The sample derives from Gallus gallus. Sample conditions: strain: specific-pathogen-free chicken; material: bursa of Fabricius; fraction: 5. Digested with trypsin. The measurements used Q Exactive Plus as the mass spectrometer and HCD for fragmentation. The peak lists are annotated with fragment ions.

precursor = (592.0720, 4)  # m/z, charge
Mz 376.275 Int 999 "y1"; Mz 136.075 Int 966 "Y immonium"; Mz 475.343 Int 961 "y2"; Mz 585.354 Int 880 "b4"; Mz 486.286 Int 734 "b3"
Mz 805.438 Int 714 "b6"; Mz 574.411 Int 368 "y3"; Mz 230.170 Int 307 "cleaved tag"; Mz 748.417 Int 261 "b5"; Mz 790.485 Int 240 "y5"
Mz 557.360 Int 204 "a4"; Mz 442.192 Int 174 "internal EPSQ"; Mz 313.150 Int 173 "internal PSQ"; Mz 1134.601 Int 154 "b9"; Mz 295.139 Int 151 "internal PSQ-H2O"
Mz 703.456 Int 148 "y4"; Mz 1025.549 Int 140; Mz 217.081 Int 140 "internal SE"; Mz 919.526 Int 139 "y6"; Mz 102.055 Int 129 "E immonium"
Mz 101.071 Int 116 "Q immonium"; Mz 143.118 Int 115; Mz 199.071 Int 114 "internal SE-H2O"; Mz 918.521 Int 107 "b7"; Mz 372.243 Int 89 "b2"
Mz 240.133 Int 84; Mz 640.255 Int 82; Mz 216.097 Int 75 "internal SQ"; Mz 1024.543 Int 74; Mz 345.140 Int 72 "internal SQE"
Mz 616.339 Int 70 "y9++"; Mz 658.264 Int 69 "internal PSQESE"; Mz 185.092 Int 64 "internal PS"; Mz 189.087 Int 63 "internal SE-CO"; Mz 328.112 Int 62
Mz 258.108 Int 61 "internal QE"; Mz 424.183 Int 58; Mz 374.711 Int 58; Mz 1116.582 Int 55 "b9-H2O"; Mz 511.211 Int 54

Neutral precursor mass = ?
2364.259 Da, the result of (m/z minus 1.00728) times 4.

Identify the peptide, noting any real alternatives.
(tmt)-AANVYGISEPSQESEVVK(tmt) [99%]